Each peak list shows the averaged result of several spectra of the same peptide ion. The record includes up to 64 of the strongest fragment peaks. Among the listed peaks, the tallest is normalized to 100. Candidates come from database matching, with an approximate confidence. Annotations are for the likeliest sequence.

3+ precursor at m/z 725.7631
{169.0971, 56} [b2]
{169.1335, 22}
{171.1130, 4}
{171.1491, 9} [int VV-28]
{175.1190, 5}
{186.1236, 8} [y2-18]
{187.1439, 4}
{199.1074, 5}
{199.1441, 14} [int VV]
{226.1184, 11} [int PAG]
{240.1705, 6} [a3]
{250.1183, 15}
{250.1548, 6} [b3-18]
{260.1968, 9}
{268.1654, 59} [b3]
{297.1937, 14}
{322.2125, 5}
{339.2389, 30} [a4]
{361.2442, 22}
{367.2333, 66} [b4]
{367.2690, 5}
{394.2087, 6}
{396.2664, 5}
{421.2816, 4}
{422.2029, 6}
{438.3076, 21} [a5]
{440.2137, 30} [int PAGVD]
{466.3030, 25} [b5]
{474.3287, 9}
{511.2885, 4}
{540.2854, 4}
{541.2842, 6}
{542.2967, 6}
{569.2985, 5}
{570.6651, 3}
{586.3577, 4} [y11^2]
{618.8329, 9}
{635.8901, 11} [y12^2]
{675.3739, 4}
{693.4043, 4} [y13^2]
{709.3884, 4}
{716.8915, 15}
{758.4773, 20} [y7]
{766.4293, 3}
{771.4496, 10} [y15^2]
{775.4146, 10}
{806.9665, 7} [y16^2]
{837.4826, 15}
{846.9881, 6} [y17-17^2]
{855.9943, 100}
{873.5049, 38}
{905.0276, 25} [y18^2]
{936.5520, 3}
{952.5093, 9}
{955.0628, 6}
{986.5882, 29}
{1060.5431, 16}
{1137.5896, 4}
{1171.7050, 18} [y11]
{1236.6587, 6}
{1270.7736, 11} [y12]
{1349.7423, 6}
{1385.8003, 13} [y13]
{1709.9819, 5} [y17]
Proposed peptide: APVVVPAGVDVKIN[+0.9840]GQVITIKG, almost certain, 98%
Mods: deamidation on N14
Formula: C99H171N25O29
Share of listed intensity explained: 52%
Bonds covered: 10 of 21
Protein match: Large ribosomal subunit protein uL6 (rplF, P0AG55)
Protein's organism: Escherichia coli
Residues whose order the peaks leave open: A1-P2, G8-V9, K12-G15, Q16-G22

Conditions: The material is from Escherichia coli. Fragmentation by HCD.